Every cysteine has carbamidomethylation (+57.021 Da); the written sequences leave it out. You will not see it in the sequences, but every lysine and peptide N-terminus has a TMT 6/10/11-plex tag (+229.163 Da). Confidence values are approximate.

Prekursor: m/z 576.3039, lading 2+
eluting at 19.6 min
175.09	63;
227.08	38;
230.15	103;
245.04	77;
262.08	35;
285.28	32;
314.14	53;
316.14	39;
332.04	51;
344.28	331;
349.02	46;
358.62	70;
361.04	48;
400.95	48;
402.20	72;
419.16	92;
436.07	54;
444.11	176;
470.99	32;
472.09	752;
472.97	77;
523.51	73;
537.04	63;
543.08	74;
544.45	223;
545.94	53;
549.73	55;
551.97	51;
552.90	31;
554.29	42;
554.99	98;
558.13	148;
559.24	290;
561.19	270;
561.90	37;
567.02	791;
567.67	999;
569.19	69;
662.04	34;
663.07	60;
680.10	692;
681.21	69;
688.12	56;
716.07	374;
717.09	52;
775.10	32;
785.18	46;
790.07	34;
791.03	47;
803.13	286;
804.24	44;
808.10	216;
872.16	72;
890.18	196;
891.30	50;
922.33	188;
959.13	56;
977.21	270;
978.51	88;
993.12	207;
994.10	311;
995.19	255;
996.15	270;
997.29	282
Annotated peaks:
* 349.02 = y3+ +SSR
* 436.07 = y4+ +S
* 680.10 = y6+ +PF
* 808.10 = y7+ +Q
* 472.09 = b2+ +NQ
* 569.19 = b3+ +P
* 716.07 = b4+ +F
* 803.13 = b5+ +S
* 890.18 = b6+ +S
* 977.21 = b7+ +S
* 662.04 = y6-H2O+
* 663.07 = y6-NH3+
* 790.07 = y7-H2O+
* 791.03 = y7-NH3+
* 551.97 = b3-NH3+
* 785.18 = b5-H2O+
* 872.16 = b6-H2O+
* 959.13 = b7-H2O+
* 444.11 = a2+
* 688.12 = a4+
* 567.02 = prec-H2O++
* 472.97 = b2+ isotope
* 681.21 = y6+ isotope
* 717.09 = b4+ isotope
* 804.24 = b5+ isotope
* 891.30 = b6+ isotope
Best match: NQPFSSSR
Confidence in the match: 0.99
Modifications: only the fixed ones; Elemental formula: C46[13C]4H79N14[15N]O16; Error: -0.1 ppm; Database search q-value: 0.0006; Taxon: Mus musculus; Order not fixed by the main ion series: none

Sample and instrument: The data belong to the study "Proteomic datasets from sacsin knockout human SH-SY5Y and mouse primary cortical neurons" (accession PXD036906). The sample is from Mus musculus. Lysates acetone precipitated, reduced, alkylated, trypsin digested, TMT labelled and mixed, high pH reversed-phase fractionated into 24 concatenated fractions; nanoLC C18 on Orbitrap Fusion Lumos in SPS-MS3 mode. The sample was digested using trypsin. Fragmented by CID. MS2 resolution: low (0.5 m/z tolerance).